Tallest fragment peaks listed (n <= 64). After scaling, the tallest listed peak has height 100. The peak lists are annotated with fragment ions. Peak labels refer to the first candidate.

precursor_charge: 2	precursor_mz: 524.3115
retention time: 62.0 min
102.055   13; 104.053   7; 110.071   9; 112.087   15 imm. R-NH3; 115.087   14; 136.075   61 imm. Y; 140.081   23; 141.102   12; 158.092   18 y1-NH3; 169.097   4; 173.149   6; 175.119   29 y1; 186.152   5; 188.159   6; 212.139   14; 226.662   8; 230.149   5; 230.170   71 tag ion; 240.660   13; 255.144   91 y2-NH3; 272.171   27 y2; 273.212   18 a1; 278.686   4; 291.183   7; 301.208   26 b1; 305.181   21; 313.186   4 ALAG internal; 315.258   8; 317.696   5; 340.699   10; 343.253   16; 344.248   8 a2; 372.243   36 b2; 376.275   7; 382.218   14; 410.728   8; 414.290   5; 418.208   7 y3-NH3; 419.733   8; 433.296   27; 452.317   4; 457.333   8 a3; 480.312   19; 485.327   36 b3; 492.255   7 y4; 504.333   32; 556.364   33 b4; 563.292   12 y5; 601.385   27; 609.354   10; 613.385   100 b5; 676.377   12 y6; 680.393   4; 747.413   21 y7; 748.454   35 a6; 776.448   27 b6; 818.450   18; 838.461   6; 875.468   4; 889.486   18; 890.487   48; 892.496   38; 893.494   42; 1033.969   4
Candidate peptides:
1. [+229.1629]-AALAGYPR (prob. 99%)
Mods: a TMT 6/10/11-plex tag on the N-terminus
Monoisotopic mass: 1046.6076 Da
Precursor mass error: +0.8 ppm
Bonds covered: 7 of 7
Taxon: Mus musculus
Order not fixed by the main ion series: none
Looks chimeric with: [+229.1629]-IHEATGMPAGK[+229.1629] [z=3] - y1 376.275, y2 433.296, b2 480.312, y3 504.333, y4 601.385, b3 609.354, b4 680.393, b6 838.461

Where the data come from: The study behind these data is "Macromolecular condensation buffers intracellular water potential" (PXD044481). The analysed material came from Mus musculus. Primary mouse lung fibroblasts were adapted for two weeks to different temperatures and medium osmolarities to study proteome and phosphoproteome adaptation to changes in water potential. Ten samples (five conditions in duplicate) were TMT-labelled, pooled and fractionated. The sample was digested using trypsin. Setup: Q Exactive, HCD.